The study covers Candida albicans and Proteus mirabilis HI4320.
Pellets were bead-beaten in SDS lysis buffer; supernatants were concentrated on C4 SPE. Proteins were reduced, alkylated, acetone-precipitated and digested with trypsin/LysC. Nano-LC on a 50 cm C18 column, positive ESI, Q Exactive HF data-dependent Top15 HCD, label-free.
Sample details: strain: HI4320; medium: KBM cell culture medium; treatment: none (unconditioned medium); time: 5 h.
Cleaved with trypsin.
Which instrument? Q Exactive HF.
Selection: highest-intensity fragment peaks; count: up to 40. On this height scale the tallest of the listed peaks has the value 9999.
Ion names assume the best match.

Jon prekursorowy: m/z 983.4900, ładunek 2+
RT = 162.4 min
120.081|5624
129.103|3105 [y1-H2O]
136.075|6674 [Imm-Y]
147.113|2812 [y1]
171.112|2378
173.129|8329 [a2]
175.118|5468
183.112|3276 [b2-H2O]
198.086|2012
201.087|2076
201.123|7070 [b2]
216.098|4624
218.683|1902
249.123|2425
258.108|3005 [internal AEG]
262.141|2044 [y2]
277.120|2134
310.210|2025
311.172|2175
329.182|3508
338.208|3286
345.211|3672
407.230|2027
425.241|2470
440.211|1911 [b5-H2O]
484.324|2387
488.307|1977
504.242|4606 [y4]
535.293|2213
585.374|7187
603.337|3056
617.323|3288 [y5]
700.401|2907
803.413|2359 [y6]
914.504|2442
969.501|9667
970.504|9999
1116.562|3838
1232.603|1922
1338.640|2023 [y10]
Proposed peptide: TVAEGVALYMQWLNQDK
Match confidence: probable
Modified residues: none; Elemental formula: C88H136N22O27S; Monoisotopic mass: 1964.9666 Da; Explained intensity: 35%; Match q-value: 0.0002; Precursor neutral mass: 1964.965 Da; Residues whose order the peaks leave open: T1-V2, A3-A7, L8-Q11, N14-Q15